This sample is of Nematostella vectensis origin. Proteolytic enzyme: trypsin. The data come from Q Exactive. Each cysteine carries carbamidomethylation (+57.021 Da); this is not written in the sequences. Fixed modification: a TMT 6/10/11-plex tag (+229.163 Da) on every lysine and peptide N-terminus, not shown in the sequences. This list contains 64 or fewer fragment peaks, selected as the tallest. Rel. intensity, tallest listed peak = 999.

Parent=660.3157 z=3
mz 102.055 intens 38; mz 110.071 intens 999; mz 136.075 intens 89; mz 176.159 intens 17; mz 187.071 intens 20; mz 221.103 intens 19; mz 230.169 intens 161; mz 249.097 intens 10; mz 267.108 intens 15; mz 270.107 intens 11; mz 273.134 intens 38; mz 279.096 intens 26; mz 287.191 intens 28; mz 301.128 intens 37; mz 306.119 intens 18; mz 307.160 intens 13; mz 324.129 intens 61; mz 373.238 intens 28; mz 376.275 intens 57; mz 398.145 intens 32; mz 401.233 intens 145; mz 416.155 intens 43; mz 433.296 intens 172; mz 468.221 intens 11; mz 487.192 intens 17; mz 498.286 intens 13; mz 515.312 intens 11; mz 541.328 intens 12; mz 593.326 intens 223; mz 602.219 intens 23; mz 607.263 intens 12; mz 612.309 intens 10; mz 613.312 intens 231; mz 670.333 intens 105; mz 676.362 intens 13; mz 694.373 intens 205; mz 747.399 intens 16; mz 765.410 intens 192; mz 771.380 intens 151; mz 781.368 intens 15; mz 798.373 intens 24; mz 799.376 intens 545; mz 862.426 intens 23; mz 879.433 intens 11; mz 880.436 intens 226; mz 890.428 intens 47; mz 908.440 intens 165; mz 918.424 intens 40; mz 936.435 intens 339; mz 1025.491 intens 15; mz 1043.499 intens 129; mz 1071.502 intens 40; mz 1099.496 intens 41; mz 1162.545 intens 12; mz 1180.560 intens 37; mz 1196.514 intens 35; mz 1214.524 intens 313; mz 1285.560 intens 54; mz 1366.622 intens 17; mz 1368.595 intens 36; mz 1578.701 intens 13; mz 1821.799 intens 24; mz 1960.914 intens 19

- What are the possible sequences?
  GNPDGEHYDATCGK (very strong)

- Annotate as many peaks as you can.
  102.055 imm E
110.071 imm H
136.075 imm Y
187.071 int. GE
230.169 cleaved tag
249.097 int. EH-H2O
267.108 int. EH
270.107 int. PDG
273.134 int. HY-CO
279.096 int. YD
287.191 b1+
301.128 int. HY
306.119 int. GEH-H2O
324.129 int. GEH
373.238 a2+
376.275 y1+
401.233 b2+
416.155 int. HYD
433.296 y2+
487.192 int. GEHY
498.286 b3+
593.326 y3+
613.312 b4+
670.333 b5+
676.362 y4-H2O+
694.373 y4+
747.399 y5-H2O+
765.410 y5+
771.380 a6+
781.368 b6-H2O+
799.376 b6+
862.426 y6-H2O+
880.436 y6+
908.440 a7+
918.424 b7-H2O+
936.435 b7+
1025.491 y7-H2O+
1043.499 y7+
1071.502 a8+
1099.496 b8+
1162.545 y8-H2O+
1180.560 y8+
1196.514 b9-H2O+
1214.524 b9+
1285.560 b10+
1366.622 y10+
1368.595 b11-H2O+
1578.701 y12+

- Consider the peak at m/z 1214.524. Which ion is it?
  m/z 1214.524 is due to b9+, that is, the first 9 residues (GNPDGEHYD), charge 1+.

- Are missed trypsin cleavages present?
  There are none.

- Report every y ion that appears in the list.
  y1, y2, y3, y4, y5, y6, y7, y8, y10 and y12.

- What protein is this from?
  Uncharacterized protein (NEMVEDRAFT_v1g243058, A7S5T2), residues 160 to 173.